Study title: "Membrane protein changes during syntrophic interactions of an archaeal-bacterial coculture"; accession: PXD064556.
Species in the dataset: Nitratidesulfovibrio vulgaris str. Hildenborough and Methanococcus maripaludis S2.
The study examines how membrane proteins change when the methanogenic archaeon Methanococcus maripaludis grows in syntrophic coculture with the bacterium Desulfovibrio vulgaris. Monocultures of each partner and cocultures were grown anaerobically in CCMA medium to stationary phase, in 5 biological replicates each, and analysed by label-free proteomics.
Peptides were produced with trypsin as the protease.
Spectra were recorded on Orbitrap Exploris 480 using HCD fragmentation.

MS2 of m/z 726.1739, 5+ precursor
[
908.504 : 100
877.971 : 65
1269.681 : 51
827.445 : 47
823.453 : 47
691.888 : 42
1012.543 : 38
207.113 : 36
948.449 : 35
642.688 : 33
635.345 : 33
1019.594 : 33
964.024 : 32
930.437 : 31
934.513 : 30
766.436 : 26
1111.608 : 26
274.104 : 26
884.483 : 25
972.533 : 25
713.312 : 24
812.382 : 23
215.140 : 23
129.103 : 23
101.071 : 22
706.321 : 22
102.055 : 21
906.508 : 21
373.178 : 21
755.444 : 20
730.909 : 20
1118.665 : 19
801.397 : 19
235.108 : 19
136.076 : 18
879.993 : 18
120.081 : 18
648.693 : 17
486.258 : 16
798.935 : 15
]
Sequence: EIKWDFEPTAAAGDEVITGDVIGTVQETASIVHK
ID confidence: 0.90
Competing matches: none found
Modifications: none
Chemical formula: C161H252N40O55
Precursor error: +4.9 ppm
Bond coverage: 11 of 33
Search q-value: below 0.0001
Source protein: A-type ATP synthase subunit A (atpA, Q6LYE7)
Position in protein: 115-148
Order not shown by the fragments: E1-E7, P8-V16, D20-V21, G23-T24, T28-K34
Fragment assignments: {"imm. Q": 101.071, "a1": 102.055, "imm. F": 120.081, "y1-H2O": 129.103, "a2": 215.140, "int TGD": 274.104, "y12++": 635.345, "y13++": 691.888, "y7": 755.444, "y15++": 798.935, "b6-H2O": 801.397, "y16++": 827.445, "y17++": 877.971, "y8": 884.483, "b7-H2O": 930.437, "y18++": 934.513, "b7": 948.449, "y9": 1012.543, "y10": 1111.608, "y12": 1269.681}